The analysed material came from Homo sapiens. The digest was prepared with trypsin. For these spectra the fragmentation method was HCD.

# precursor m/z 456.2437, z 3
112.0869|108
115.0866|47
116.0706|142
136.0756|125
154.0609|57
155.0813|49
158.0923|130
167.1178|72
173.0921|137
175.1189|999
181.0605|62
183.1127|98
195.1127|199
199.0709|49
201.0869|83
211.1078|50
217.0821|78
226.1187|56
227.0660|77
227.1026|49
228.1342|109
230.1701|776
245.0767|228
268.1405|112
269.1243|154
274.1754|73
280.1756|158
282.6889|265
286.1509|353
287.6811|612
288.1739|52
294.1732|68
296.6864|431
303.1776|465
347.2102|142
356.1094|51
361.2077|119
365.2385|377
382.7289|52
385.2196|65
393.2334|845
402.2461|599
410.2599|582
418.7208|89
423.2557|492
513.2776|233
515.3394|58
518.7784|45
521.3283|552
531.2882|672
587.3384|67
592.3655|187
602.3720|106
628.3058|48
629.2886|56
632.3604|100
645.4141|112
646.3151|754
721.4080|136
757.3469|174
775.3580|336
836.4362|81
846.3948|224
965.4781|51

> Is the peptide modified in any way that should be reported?
Yes. Present: a TMT 6/10/11-plex tag on K2.

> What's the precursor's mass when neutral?
1365.709 Da, the result of (m/z minus 1.00728) times 3.

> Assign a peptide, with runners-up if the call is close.
YK[TMT6plex]AEDEVQR [very high, 99%]

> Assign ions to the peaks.
175.1189	y1
230.1701	cleaved tag
646.3151	y5
531.2882	y4
287.6811	b3-H2O 2+
402.2461	y3
521.3283	b2
303.1776	y2
296.6864	b3 2+
286.1509	y2-NH3
775.3580	y6
513.2776	y4-H2O
245.0767	int ED
846.3948	y7
592.3655	b3
757.3469	y6-H2O
173.0921	int AE-CO
721.4080	b4
158.0923	y1-NH3
136.0756	Y immonium
361.2077	b4 2+
228.1342	int VQ
112.0869	R-NH3 immonium
418.7208	b5 2+
201.0869	int AE
836.4362	b5
217.0821	int ED-CO
227.0660	int ED-H2O
385.2196	y3-NH3
629.2886	y5-NH3
288.1739	b3-NH3 2+
965.4781	b6
628.3058	y5-H2O

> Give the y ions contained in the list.
y1, y2, y3, y4, y5, y6 and y7.

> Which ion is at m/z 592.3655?
The ion at m/z 592.3655 is b3, corresponding to the first 3 residues (YKA), charge 1+.